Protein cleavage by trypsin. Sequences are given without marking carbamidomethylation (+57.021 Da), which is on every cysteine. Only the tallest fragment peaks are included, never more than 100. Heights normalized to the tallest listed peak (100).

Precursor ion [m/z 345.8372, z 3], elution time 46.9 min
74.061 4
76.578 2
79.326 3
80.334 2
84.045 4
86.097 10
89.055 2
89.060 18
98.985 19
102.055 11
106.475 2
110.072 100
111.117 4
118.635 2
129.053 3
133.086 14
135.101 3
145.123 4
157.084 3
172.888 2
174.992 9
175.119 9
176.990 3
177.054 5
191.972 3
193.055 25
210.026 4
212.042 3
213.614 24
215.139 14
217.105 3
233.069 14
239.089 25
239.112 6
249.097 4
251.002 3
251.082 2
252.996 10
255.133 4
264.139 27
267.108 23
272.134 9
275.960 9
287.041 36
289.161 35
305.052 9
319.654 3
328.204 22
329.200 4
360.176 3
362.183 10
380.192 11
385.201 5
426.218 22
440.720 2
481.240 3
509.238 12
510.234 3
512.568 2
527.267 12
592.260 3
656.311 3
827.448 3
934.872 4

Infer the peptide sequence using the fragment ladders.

At charge 3+, a precursor m/z of 345.8372 gives a neutral mass of 1034.490 Da.

The y-ion series, read from the C-terminus, with a start of 19.018 (water plus a proton):
y1 175.119: +156.101 = R
y2 289.161: +114.042 = N
y3 426.218: +137.057 = H
y4 527.267: +101.049 = T
y5 656.311: +129.044 = E
MH+ minus the last y ion: 379.19 = unidentified residues

b ladder as read from the N-terminus, with a proton (1.007) as the base:
b2 267.108: +266.101 = maybe E + H; order not shown
b3 380.192: +113.084 = L/I
b4 509.238: +129.046 = E

The steps fix (266.101 Da)LETHNR, where a mass stands for residues that they leave open. Read L as L or I.

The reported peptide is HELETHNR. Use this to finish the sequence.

- HE: calculated 266.102, observed 266.101
The peptide's calculated mass is 1034.489 Da.

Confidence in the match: 0.99
Peak labels:
175.119 y1
289.161 y2
426.218 y3
213.614 y3++
527.267 y4
264.139 y4++
656.311 y5
385.201 y6++
267.108 b2
380.192 b3
509.238 b4
272.134 y2-NH3
255.133 y4-H2O++
319.654 y5-H2O++
440.720 y7-H2O++
249.097 b2-H2O
362.183 b3-H2O
239.112 a2
481.240 a4
74.061 imm T
84.045 imm E-H2O
86.097 imm L/I
102.055 imm E
110.072 imm H